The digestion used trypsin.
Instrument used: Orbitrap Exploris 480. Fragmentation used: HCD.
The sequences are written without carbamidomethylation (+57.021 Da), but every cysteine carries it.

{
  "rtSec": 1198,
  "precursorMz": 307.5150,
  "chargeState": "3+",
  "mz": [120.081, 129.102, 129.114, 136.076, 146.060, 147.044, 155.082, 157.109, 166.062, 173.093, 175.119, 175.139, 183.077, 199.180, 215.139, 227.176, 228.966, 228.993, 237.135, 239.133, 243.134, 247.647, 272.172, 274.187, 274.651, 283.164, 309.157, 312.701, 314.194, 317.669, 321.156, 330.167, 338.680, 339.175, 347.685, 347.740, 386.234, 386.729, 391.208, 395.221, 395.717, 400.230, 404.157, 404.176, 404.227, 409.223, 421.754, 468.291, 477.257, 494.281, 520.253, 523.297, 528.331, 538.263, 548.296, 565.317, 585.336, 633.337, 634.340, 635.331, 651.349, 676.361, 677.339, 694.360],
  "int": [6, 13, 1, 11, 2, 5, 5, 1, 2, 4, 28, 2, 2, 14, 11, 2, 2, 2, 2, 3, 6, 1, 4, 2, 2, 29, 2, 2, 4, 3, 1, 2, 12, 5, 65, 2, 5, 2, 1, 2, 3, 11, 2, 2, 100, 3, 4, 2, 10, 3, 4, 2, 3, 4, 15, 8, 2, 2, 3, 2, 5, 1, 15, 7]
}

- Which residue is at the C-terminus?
  Arginine, written R.

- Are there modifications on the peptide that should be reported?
  The answer is no.

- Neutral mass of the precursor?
  In daltons, 919.523, from (m/z − 1.00728) × 3.

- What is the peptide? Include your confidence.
  - IIEAYRR, probability 99%

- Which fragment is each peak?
  129.114: imm. R | 136.076: imm. Y | 157.109: y1-H2O | 175.119: y1 | 199.180: a2 | 215.139: internal IE-CO | 227.176: b2 | 239.133: y3-NH3 2+ | 243.134: internal IE | 247.647: y3 2+ | 274.651: y4-NH3 2+ | 283.164: y4 2+ | 314.194: y2-NH3 | 338.680: y5-H2O 2+ | 339.175: y5-NH3 2+ | 347.685: y5 2+ | 391.208: internal AYR | 395.221: y6-H2O 2+ | 395.717: y6-NH3 2+ | 404.227: y6 2+ | 477.257: y3-NH3 | 494.281: y3 | 520.253: internal EAYR | 548.296: y4-NH3 | 565.317: y4 | 677.339: y5-NH3 | 694.360: y5